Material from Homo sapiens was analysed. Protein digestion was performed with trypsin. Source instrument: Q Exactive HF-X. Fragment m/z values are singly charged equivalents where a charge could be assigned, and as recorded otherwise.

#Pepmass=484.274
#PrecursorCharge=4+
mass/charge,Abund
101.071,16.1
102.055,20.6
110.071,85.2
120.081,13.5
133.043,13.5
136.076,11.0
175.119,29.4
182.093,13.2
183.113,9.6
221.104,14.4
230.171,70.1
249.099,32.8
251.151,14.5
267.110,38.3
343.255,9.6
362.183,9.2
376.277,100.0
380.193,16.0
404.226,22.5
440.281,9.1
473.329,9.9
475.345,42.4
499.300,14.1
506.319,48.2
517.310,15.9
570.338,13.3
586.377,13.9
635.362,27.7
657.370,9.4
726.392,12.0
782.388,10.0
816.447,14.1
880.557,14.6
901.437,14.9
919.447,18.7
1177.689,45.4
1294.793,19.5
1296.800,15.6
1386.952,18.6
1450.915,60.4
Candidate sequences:
1) EHLASMIHLTPTQVK(tmt), probability 90%
Modified residues: a TMT 6/10/11-plex tag on K15 | Measured neutral mass: 1933.067 Da | Stretches of unproven order: E1-H2, A4-I7, L9-Q13
Fragment assignments: 101.07 = Q immonium | 102.06 = a1 | 110.07 = H immonium | 230.17 = cleaved tag | 249.10 = b2-H2O | 251.15 = int. HL | 267.11 = b2 | 362.18 = b3-H2O | 376.28 = y1 | 380.19 = b3 | 475.35 = y2 | 586.38 = y3-NH3 | 782.39 = b7 | 901.44 = b8-H2O | 919.45 = b8